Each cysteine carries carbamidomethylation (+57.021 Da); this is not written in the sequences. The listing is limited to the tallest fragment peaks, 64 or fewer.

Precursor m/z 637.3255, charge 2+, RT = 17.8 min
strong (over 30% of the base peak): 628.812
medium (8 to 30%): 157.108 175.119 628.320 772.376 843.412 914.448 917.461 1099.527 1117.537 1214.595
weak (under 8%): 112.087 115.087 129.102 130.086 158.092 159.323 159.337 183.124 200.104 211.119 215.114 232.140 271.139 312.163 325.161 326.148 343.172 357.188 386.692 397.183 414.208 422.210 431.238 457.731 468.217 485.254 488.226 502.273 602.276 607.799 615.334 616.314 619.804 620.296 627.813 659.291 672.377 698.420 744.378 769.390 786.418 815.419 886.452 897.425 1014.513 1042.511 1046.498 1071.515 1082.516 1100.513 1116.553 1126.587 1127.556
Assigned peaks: 175.119 = y1+ | 232.140 = y2+ | 431.238 = y4+ | 502.273 = y5+ | 672.377 = y7+ | 786.418 = y8+ | 917.461 = y9+ | 1046.498 = y10+ | 1117.537 = y11+ | 357.188 = b3+ | 488.226 = b4+ | 602.276 = b5+ | 659.291 = b6+ | 772.376 = b7+ | 386.692 = b7++ | 843.412 = b8+ | 422.210 = b8++ | 914.448 = b9+ | 457.731 = b9++ | 1042.511 = b10+ | 1099.527 = b11+ | 157.108 = y1-H2O+ | 158.092 = y1-NH3+ | 215.114 = y2-NH3+ | 343.172 = y3-NH3+ | 414.208 = y4-NH3+ | 769.390 = y8-NH3+ | 1100.513 = y11-NH3+ | 211.119 = b2-NH3+ | 897.425 = b9-NH3+ | 744.378 = a7+ | 815.419 = a8+ | 886.452 = a9+ | 1014.513 = a10+ | 628.320 = p-H2O++ | 628.812 = p-NH3++ | 200.104 = int(AQ) | 271.139 = int(AAQ) | 112.087 = R-NH3 immonium
Top hit: RAEMNGLAAQGR
P(correct): 99%
Monoisotopic mass: 1272.6357 Da
Intensity explained: 84%
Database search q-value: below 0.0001
Species: Mus musculus
Precursor neutral mass: 1272.636 Da

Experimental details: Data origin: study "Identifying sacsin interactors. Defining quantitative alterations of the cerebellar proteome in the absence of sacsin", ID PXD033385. The study's record names Homo sapiens and Mus musculus. Sample conditions: strain: C57BL/6; material: cerebellum; genotype: wild type; extract: whole tissue lysate (8 M urea); method: Orbitrap Exploris 480. Protease for the digest: trypsin. Peptides were fragmented with HCD.